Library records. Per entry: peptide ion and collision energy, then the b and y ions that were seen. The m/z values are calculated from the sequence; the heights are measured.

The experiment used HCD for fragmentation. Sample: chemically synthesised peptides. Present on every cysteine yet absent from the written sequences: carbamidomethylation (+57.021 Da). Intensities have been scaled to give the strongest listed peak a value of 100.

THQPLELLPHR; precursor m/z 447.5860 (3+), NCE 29
175.119	32	y1
205.119	19	y3^2+
239.114	18	b2
312.178	12	y2
353.680	8	b6^2+
367.172	24	b3
409.231	100	y3
522.315	15	y4
577.309	11	b5
620.352	8	y10^2+
635.399	8	y5
706.352	40	b6
764.441	10	y6
819.436	24	b7

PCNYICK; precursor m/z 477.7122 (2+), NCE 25
147.113	21	y1
258.091	36	b2
307.143	59	y2
372.134	13	b3
420.228	13	y3
429.186	7	y6^2+
535.197	41	b4
583.291	14	y4
648.281	23	b5
697.334	61	y5
808.312	7	b6
857.364	100	y6

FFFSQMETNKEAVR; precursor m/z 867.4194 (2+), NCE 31
175.119	24	y1
274.187	6	y2
295.144	100	b2
345.224	25	y3
442.213	19	b3
473.751	1	y8^2+
474.267	19	y4
529.245	10	b4
539.271	8	y9^2+
602.362	10	y5
603.301	12	y10^2+
646.817	54	y11^2+
657.303	5	b5
716.405	18	y6
720.351	95	y12^2+
788.344	5	b6
793.885	29	y13^2+
817.453	47	y7
946.495	65	y8
1077.536	82	y9
1205.594	31	y10
1292.626	66	y11
1389.614	4	b11
1439.695	37	y12
1460.651	2	b12
1559.720	3	b13

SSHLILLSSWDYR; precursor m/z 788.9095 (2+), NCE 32
175.119	41	y1
312.130	85	b3
338.182	100	y2
425.214	80	b4
520.264	8	y8^2+
538.298	44	b5
651.382	26	b6
701.878	14	y11^2+
726.321	19	y5
813.353	50	y6
926.437	52	y7
1039.521	99	y8
1152.605	96	y9
1265.689	48	y10

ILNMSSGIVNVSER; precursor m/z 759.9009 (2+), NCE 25
227.175	31	b2
341.218	54	b3
391.194	28	y3
472.259	9	b4
490.262	12	y4
589.795	18	y11^2+
604.305	28	y5
646.323	8	b6
646.817	20	y12^2+
703.359	53	y13^2+
703.373	53	y6
873.479	46	y8
960.511	47	y9
1047.543	100	y10
1178.583	34	y11
1292.626	42	y12

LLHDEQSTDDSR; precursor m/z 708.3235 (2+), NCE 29
175.119	3	y1
227.175	1	b2
262.151	26	y2
364.234	14	b3
377.178	6	y3
479.261	5	b4
492.205	1	y4
593.253	3	y5
595.239	100	y10^2+
608.304	3	b5
651.781	13	y11^2+
680.285	8	y6
736.362	3	b6
808.343	6	y7
937.386	15	y8
1039.469	2	b9
1052.413	33	y9
1154.496	7	b10
1189.472	9	y10

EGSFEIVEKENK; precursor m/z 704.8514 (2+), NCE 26
147.113	15	y1
187.071	6	b2
261.156	45	y2
274.103	19	b3
373.706	1	y6^2+
390.198	23	y3
421.172	12	b4
430.248	4	y7^2+
494.769	6	y8^2+
518.293	37	y4
550.214	30	b5
568.303	31	y9^2+
611.819	34	y10^2+
631.799	3	b11^2+
640.330	34	y11^2+
647.336	58	y5
663.298	17	b6
746.404	100	y6
762.367	9	b7
859.488	71	y7
891.409	8	b8
988.531	47	y8
1019.504	4	b9
1135.599	12	y9
1148.547	16	b10
1222.631	4	y10
1262.590	8	b11
1279.653	1	y11

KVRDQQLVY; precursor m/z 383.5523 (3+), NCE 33
182.081	100	y1
192.640	1	b3^2+
228.171	1	b2
250.153	1	b4^2+
281.150	3	y2
314.182	17	b5^2+
378.212	54	b6^2+
384.272	3	b3
434.754	31	b7^2+
484.288	2	b8^2+
499.299	7	b4
627.357	8	b5
755.416	20	b6
868.500	9	b7